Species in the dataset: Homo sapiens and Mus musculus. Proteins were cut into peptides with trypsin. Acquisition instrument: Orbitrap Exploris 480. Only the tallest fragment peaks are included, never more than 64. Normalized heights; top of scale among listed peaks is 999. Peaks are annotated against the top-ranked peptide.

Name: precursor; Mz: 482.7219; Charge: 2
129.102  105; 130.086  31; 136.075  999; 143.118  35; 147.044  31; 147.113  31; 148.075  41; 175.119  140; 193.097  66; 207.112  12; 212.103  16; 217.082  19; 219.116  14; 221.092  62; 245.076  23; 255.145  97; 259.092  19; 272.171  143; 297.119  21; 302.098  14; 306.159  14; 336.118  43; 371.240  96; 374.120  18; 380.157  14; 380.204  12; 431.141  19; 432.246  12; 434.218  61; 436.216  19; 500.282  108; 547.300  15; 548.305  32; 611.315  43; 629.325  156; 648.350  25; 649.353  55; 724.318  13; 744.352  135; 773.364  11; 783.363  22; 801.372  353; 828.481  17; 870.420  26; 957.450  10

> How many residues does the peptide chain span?
Number of residues: 8.

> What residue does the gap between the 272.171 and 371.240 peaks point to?
Delta = 99.069; match: valine (V) (residue mass 99.068).

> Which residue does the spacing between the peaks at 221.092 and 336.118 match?
A residue mass of 115.027, that of aspartate (D), matches the observed gap of 115.026.

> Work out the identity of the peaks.
175.119 y1+ +R; 272.171 y2+ +P; 371.240 y3+ +V; 500.282 y4+ +E; 629.325 y5+ +E; 744.352 y6+ +D; 801.372 y7+ +G; 221.092 b2+ +YG; 336.118 b3+ +D; 255.145 y2-NH3+; 611.315 y5-H2O+; 306.159 y5-H2O++; 783.363 y7-H2O+; 193.097 a2+; 217.082 int. DE-CO; 245.076 int. DE; 259.092 int. EE; 302.098 int. GDE; 374.120 int. DEE; 431.141 int. GDEE; 136.075 imm. Y

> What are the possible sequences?
YGDEEVPR
Confidence: near certain

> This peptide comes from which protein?
Filamin-A (FLNA, P21333, Homo sapiens), residues 1525 to 1532.

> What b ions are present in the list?
b2 and b3.